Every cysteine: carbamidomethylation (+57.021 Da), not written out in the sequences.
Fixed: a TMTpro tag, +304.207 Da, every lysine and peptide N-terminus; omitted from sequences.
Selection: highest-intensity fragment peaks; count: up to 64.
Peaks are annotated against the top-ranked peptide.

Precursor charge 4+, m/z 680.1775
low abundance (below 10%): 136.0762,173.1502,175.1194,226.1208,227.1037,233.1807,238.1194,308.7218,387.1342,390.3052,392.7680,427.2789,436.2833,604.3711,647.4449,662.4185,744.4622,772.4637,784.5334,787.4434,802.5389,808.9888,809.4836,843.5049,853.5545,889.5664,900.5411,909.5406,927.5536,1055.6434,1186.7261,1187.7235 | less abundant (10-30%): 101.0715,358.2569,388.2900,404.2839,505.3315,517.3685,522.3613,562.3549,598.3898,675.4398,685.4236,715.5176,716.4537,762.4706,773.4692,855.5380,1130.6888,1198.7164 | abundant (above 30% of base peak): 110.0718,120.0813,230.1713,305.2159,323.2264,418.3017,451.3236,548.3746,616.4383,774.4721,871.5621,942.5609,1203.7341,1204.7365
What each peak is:
- 616.4383: b3
- 451.3236: y1
- 305.2159: intact tag
- 548.3746: y2
- 774.4721: y4
- 871.5621: b6-H2O
- 517.3685: b2
- 773.4692: y9++
- 404.2839: b1
- 101.0715: Imm-Q
- 716.4537: y7++
- 809.4836: y10++ isotope
- 889.5664: b6
- 808.9888: y10++
- 784.5334: b5-H2O
- 802.5389: b5
Plausible peptides:
  VLVVSSIVAGGPQKPEPK: 0.99
Mods: only the fixed ones
Chemical formula: C106[13C]21H216N24[15N]6O33
Calculated monoisotopic mass: 2716.6673 Da
Precursor mass error: +5.0 ppm
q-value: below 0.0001
Measured neutral mass: 2716.681 Da
Stretches of unproven order: V4-S5, I7-V8, P12-K14, P15-E16
Likely interfering peptide: LSGLSFK, 2+, precursor 680.43. Ions: b2 505.3315, b3 562.3549, y2 598.3898, b4 675.4398, y3 685.4236, b5 762.4706, b6 909.5406, y6 942.5609

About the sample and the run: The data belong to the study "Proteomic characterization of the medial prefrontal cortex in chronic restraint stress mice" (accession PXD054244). Organism: Mus musculus. Recorded for this sample: material: medial prefrontal cortex. For digestion, trypsin was used. Measured on Orbitrap Fusion Lumos.